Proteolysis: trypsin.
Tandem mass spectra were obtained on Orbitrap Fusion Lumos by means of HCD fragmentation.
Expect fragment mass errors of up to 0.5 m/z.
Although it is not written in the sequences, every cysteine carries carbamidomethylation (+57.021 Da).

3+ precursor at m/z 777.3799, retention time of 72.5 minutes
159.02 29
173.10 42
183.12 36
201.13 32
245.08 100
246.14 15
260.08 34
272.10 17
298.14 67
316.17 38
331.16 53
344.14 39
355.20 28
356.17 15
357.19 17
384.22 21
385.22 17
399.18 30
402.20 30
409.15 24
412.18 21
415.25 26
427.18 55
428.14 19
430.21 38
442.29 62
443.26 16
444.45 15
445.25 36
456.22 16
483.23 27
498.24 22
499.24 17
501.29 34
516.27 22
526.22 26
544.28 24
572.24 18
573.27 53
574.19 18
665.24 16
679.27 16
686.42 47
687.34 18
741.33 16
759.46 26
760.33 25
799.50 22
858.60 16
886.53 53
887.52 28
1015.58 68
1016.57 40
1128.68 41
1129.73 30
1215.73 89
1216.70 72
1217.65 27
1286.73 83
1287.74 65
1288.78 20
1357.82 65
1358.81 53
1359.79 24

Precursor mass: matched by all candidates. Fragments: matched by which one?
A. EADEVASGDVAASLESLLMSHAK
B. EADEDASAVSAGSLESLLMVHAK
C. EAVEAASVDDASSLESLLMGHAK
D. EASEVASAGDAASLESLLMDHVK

Result: A, EADEVASGDVAASLESLLMSHAK. The matched b and y ions number 19 for A, 4 for B, 6 for C and 5 for D.

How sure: very strong, 99%
Fragment annotation:
y11: 1215.73
y12: 1286.73
y11 iso1: 1216.70
y9: 1015.58
b3-H2O: 298.14
y12 iso1: 1287.74
y13: 1357.82
y4: 442.29
b4-H2O: 427.18
y5: 573.27
y8: 886.53
y13 iso1: 1358.81
y6: 686.42
a2: 173.10
y10: 1128.68
y9 iso1: 1016.57
b3: 316.17
b4: 445.25
b2-H2O: 183.12
b2: 201.13
y10 iso1: 1129.73
y3: 355.20
y8 iso1: 887.52
b8: 759.46
b5-H2O: 526.22
b5: 544.28
y7: 799.50
a5: 516.27
b4-H2O iso1: 428.14
y6 iso1: 687.34
y5 iso1: 574.19
b8-H2O: 741.33
y4 iso1: 443.26
y17²⁺: 858.60
y13²⁺: 679.27